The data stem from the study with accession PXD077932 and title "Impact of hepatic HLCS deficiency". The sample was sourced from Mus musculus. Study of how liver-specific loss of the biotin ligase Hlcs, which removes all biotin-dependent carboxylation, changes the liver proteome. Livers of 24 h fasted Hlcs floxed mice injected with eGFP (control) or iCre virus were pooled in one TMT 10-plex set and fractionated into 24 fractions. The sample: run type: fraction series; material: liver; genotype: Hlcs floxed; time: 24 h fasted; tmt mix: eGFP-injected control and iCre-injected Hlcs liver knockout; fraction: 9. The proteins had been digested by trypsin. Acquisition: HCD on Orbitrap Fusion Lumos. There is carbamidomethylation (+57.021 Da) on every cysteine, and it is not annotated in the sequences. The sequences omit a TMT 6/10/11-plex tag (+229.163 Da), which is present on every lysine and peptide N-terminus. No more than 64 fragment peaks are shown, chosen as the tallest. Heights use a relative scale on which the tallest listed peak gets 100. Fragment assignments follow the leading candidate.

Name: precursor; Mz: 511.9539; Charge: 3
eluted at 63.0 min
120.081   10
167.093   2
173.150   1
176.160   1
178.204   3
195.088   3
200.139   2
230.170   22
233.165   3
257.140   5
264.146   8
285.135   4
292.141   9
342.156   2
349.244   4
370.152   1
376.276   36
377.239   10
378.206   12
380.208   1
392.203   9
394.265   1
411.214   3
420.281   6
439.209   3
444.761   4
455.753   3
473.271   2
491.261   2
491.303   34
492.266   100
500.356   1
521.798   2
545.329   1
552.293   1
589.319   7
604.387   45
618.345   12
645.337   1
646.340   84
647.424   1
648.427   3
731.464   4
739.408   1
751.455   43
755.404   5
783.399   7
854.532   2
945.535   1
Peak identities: y1 +K (376.276) | y2 +D (491.303) | y3 +L (604.387) | y4 +F (751.455) | y5^2+ +H (444.761) | y6 +G (945.535) | y6^2+ (473.271) | y7^2+ +P (521.798) | b1 +F (377.239) | b2 +D (492.266) | b3 +P (589.319) | b4 +G (646.340) | b5 +H (783.399) | b5^2+ (392.203) | a1 (349.244) | a4 (618.345) | a5 (755.404) | int(GH-CO) (167.093) | int(GH) (195.088) | int(HF-CO) (257.140) | int(HF) (285.135) | int(PGH) (292.141) | int(GHF) (342.156) | int(PGHF) (439.209) | int(PGHFL) (552.293) | Imm-F (120.081) | cleaved tag (230.170)
Match: FDPGHFLDK (almost certain)
Monoisotopic mass: 1532.8393 Da; Precursor mass error: +0.4 ppm; Matched intensity: 88%; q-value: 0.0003; Precursor neutral mass: 1532.840 Da; Order taken from the database: none